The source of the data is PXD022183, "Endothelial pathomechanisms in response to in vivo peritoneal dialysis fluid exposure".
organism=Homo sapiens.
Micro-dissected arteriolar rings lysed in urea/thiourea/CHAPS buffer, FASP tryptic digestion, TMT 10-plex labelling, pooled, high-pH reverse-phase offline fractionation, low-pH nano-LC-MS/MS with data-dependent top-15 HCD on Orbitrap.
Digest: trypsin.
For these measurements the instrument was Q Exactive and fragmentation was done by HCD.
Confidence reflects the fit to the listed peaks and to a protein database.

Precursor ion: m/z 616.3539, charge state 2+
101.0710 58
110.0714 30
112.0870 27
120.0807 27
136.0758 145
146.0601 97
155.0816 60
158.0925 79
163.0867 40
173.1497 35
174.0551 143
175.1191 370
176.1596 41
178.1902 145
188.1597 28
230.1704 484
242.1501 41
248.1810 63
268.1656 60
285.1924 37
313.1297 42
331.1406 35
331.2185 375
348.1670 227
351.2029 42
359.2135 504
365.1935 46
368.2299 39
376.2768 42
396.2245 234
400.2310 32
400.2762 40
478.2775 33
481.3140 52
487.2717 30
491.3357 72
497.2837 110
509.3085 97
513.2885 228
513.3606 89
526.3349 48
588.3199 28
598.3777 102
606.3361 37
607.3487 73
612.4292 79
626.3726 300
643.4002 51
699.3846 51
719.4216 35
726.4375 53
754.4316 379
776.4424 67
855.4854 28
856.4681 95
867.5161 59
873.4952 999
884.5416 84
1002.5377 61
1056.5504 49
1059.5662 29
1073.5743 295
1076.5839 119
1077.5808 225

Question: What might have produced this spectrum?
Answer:
* (+229.16)-EPGLQIW(+3.99)R [90%]

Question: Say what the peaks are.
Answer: 175.1191 is y1, 365.1935 is y2, 478.2775 is y3, 606.3361 is y4, 719.4216 is y5, 776.4424 is y6, 873.4952 is y7, 359.2135 is b1, 513.2885 is b3, 626.3726 is b4, 754.4316 is b5, 867.5161 is b6, 158.0925 is y1-17, 348.1670 is y2-17, 856.4681 is y7-17, 331.2185 is a1, 598.3777 is a4, 726.4375 is a5, 607.3487 is prec-18(2+), 155.0816 is internal PG, 242.1501 is internal LQ, 268.1656 is internal PGL, 396.2245 is internal PGLQ, 509.3085 is internal PGLQI, 699.3846 is internal PGLQIW(+3.99), 101.0710 is immonium Q, 112.0870 is immonium R-17, 230.1704 is intact tag

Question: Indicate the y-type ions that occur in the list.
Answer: y1, y2, y3, y4, y5, y6 and y7.